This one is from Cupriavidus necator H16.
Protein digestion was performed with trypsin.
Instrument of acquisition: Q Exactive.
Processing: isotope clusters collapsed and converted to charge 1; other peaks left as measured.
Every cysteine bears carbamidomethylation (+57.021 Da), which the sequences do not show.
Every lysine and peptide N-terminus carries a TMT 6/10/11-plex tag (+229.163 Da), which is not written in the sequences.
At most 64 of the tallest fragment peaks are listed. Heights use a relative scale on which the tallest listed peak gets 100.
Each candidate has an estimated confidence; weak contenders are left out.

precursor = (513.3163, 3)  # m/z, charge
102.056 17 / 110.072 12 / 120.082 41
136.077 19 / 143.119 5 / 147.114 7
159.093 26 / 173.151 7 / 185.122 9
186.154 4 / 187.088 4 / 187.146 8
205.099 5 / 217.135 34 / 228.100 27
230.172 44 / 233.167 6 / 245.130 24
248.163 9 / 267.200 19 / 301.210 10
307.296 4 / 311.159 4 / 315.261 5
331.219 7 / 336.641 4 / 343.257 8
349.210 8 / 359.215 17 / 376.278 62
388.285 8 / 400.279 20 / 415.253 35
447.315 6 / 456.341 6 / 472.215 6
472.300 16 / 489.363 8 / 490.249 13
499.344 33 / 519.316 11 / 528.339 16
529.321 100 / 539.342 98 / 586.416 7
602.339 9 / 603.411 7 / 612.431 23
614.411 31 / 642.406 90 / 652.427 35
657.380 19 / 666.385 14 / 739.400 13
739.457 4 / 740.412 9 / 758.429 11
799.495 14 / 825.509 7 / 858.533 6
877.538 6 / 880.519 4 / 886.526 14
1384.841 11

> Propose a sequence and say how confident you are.
#1 ELGIPFIYK (prob. 0.99)

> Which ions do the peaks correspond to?
376.28 → y1+ +K
539.34 → y2+ +Y
652.43 → y3+ +I
799.50 → y4+ +F
359.22 → b1+ +E
472.30 → b2+ +L
529.32 → b3+ +G
642.41 → b4+ +I
739.46 → b5+ +P
886.53 → b6+ +F
331.22 → a1+
614.41 → a4+
858.53 → a6+
217.14 → PF-CO internal
245.13 → PF internal
102.06 → immonium E
120.08 → immonium F
136.08 → immonium Y
230.17 → intact tag

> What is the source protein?
2-dehydro-3-deoxyphosphooctonate aldolase (kdsA, Q0KCE4), residues 42 to 50.

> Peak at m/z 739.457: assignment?
m/z 739.457 corresponds to b5+, i.e. the first 5 residues (ELGIP), charge 1+.